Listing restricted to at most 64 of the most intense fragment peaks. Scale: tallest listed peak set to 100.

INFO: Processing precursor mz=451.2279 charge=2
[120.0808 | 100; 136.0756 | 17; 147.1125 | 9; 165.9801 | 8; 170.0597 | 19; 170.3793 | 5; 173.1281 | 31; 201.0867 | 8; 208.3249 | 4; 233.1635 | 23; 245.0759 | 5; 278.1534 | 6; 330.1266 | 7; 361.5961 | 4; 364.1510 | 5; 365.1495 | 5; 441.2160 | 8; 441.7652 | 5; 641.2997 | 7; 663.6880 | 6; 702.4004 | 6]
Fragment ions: 120.0808: F immonium, 233.1635: a2, 136.0756: Y immonium, 147.1125: y1, 441.2160: y3, 201.0867: int. AE, 641.2997: y5, 278.1534: y2, 364.1510: int. AEY
Interpretation: FLAEYMK (0.95)
Modified residues: none; Calculated mass: 900.4415 Da; Mass error: -0.3 ppm; Bond coverage: 4 of 6; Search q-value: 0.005; Source protein: UDP-N-acetylmuramate--L-alanine ligase (murC, A0AAP7N7D1); Protein positions: 93-99; Residues the ladder does not order: F1-L2, A3-E4

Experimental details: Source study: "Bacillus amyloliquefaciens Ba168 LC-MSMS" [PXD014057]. The specimen is from Bacillus amyloliquefaciens. Recorded for this sample: strain: Ba168 (CGMCC 6462); material: culture supernatant proteins; medium: inorganic nitrogen medium (glucose, ammonium sulfate); time: 72 h; extract: ammonium sulfate precipitate, tryptic digest. The protein sample was treated with trypsin for digestion. Measured on Q Exactive.